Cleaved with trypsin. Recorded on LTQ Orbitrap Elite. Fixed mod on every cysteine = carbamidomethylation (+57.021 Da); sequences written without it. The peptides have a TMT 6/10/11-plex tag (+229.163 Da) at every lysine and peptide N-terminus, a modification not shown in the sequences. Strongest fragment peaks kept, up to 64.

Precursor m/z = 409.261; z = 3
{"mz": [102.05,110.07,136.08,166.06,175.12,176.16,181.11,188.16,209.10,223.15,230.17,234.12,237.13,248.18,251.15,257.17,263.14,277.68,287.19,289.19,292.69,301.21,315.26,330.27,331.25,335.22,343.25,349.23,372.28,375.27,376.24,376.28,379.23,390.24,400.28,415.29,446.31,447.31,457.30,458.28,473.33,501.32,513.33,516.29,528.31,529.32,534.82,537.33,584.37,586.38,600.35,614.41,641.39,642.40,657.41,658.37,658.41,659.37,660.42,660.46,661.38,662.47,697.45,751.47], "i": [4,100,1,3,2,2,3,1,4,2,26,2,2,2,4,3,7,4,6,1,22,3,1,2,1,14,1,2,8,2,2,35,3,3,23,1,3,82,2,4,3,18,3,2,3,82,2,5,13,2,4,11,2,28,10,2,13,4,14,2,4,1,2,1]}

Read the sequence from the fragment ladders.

Precursor: m/z 409.261; charge: 3+; neutral mass: 1224.761 Da.

The y-ion series, read from the C-terminus, with a start of 19.018 (water plus a proton):
y1 376.28: +357.26 = K(+229.16)
y2 447.31: +71.03 = A
y3 584.37: +137.06 = H
y4 697.45: +113.08 = L/I
From the last y ion to the whole peptide (MH+): 528.32 = a mass that would fit L/I + W, after taking off the terminal +229.16

b series, N-terminal residue first, counted from a proton (1.007):
b1 287.19: +286.18 = G with the terminal +229.16
b2 400.28: +113.09 = L/I
b3 529.32: +129.04 = E
b4 642.40: +113.08 = L/I
(MH+ - H2O) less the final b ion: 565.36 = a gap, left open

matched_peptide = GLELHAK; calculated_mass = 1224.760 Da. These steps cannot tell L from I.

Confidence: 99%
Matched peaks: 102.05 E immonium, 110.07 H immonium, 181.11 int. HA-CO, 209.10 int. HA, 223.15 int. LH-CO, 230.17 whole tag, 251.15 int. LH, 287.19 b1, 292.69 y3++, 349.23 y4++, 372.28 a2, 376.28 y1, 390.24 b5++, 400.28 b2, 447.31 y2, 501.32 a3, 529.32 b3, 584.37 y3, 614.41 a4, 642.40 b4, 697.45 y4